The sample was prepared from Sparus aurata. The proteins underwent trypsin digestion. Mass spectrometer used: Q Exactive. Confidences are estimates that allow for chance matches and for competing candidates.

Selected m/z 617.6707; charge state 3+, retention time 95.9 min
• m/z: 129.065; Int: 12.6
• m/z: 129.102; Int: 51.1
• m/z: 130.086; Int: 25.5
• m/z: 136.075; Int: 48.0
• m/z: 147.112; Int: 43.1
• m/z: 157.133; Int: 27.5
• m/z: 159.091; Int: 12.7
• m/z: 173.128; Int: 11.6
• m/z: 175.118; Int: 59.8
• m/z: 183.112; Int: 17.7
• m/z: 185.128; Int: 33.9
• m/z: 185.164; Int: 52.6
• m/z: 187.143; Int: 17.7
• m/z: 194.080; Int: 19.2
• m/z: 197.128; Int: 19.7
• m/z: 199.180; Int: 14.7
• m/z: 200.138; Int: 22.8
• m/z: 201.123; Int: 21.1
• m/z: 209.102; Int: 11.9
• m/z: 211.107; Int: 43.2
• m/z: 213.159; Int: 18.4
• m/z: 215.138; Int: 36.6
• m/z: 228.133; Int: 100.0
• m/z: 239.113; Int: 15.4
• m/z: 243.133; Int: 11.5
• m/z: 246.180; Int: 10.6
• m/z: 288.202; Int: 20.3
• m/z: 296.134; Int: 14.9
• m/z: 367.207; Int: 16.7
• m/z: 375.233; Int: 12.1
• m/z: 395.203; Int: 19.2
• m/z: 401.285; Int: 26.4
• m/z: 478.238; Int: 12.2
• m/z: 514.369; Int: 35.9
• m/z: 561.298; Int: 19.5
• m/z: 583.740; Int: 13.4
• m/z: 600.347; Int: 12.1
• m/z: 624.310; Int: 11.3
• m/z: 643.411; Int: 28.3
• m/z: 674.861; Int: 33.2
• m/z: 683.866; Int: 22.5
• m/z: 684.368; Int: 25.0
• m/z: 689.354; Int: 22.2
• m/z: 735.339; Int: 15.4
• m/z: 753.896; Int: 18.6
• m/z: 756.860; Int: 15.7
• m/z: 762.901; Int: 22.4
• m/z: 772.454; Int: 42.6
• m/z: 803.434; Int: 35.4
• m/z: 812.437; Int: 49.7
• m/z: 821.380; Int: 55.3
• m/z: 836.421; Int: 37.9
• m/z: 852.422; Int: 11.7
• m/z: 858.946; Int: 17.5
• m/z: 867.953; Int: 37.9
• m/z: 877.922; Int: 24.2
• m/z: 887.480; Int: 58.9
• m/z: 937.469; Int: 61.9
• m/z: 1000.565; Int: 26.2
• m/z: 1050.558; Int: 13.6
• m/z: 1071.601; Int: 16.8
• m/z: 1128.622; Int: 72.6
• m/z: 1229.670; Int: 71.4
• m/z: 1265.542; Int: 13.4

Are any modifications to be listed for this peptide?
No, there is none to report.

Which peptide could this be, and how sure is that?
VQVSAHTGALDEELLLR - 99%

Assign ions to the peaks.
b2+ = 228.133; y10+ = 1128.622; y11+ = 1229.670; y1+ = 175.118; y7+ = 887.480; y15++ = 812.437; b2-NH3+ = 211.107; y6+ = 772.454; y16-NH3++ = 867.953; internal EL-CO = 215.138; y4+ = 514.369; y15-H2O++ = 803.434; internal AL = 185.128; y12-H2O++ = 674.861; y5+ = 643.411; internal AL-CO = 157.133; y3+ = 401.285; y8+ = 1000.565; y12++ 13C = 684.368; a2+ = 200.138; y12++ = 683.866; y14++ = 762.901; y2+ = 288.202; internal VSAH = 395.203; y14-H2O++ = 753.896; y9+ = 1071.601; internal HT = 239.113; internal SAH = 296.134; internal GA = 129.065; internal AH = 209.102; internal EL = 243.133

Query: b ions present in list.
b2.

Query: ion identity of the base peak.
The signal at m/z 228.133 corresponds to b2+, namely the first 2 residues (VQ), charge 1+.